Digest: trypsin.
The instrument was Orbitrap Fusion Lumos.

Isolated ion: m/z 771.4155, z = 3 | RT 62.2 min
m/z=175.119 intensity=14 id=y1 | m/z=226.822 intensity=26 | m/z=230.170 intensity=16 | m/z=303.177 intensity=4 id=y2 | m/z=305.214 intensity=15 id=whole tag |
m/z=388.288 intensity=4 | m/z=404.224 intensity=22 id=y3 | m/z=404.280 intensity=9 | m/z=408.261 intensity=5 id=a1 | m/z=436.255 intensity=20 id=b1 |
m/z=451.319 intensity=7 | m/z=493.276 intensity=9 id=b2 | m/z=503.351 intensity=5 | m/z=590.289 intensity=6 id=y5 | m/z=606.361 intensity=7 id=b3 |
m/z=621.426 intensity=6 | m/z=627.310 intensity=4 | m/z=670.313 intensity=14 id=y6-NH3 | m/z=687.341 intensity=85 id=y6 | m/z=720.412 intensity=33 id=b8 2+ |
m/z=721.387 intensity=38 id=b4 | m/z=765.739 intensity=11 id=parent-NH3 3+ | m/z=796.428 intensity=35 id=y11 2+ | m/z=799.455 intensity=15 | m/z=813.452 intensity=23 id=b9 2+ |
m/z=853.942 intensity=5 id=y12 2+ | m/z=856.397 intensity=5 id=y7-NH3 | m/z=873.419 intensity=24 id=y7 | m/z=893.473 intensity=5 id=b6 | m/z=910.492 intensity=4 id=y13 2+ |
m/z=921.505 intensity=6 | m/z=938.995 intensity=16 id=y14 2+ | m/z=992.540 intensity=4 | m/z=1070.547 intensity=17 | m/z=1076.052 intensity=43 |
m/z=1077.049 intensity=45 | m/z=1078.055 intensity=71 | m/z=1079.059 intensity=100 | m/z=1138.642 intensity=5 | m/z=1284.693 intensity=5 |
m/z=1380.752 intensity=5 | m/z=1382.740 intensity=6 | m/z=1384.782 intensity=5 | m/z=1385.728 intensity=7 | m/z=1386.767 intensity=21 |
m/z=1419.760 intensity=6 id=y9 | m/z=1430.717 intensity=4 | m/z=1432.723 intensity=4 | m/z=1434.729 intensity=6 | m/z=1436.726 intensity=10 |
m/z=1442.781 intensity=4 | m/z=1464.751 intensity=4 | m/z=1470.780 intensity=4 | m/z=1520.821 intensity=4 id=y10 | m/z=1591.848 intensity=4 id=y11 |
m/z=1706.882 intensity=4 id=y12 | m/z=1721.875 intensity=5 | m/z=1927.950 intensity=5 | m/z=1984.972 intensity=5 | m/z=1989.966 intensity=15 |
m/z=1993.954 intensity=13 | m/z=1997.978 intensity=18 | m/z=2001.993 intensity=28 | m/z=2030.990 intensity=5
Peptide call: (tmtpro)-MGLDATNK(tmtpro)WPGETQR (99%)
PTMs: a TMTpro tag on the N-terminus and a TMTpro tag on K8 | Monoisotopic mass: 2311.2240 Da | Mass error: +0.3 ppm | Share of listed intensity explained: 43% | Cleavages seen: 12 of 14 | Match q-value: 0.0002 | Neutral mass: 2311.225 Da | Stretches of unproven order: N7-K8, G11-E12
Further peaks fit a co-eluting peptide: (tmtpro)-VVMTADAVK(tmtpro) (2+), giving y1 451.319, b2 503.351, y3 621.426, b6 921.505, b7 992.540, y8 1138.642